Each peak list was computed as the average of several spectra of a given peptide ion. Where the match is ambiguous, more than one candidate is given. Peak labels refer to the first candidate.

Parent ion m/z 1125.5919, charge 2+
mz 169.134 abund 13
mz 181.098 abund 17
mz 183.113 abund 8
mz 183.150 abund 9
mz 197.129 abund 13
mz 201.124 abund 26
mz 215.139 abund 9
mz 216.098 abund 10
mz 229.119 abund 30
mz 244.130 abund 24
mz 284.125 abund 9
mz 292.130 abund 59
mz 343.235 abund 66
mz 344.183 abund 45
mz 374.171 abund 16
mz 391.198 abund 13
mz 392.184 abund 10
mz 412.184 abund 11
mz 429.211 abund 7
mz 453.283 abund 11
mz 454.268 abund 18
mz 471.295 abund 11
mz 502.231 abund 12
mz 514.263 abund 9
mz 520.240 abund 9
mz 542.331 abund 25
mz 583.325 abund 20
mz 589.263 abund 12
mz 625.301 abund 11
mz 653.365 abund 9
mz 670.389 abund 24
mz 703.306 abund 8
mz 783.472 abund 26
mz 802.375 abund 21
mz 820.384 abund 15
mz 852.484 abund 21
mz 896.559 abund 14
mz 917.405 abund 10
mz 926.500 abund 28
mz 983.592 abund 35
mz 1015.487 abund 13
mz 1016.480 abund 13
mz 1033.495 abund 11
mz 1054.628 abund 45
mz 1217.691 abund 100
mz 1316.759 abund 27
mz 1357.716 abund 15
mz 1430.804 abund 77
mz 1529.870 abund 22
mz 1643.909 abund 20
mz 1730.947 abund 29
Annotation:
343.24  y3 +PVK
471.30  y4 +Q
542.33  y5 +A
670.39  y6 +Q
783.47  y7 +L
896.56  y8 +L
983.59  y9 +S
1054.63  y10 +A
1217.69  y11 +Y
1316.76  y12 +V
1430.80  y13 +N
1529.87  y14 +V
1643.91  y15 +N
1730.95  y16 +S
229.12  b2 +EV
392.18  b3 +Y
520.24  b4 +Q
820.38  b7 +SNV
1033.50  b9 +NV
453.28  y4-H2O
454.27  y4-NH3
653.37  y6-NH3
374.17  b3-H2O
502.23  b4-H2O
589.26  b5-H2O
703.31  b6-H2O
802.38  b7-H2O
917.41  b8-NH3
1015.49  b9-H2O
1016.48  b9-NH3
201.12  a2
169.13  internal PV-CO
197.13  internal PV
216.10  internal QS
292.13  internal YQ
391.20  internal VYQ
429.21  internal QSNV
Plausible peptides:
1) EVYQSNVNVYASLLQAQPVK 0.99
Modified residues: none; Calculated mass: 2249.1692 Da; Matched intensity: 79%; Cleavages seen: 16 of 19

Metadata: Biological source: Escherichia coli. Fragmentation was done with HCD.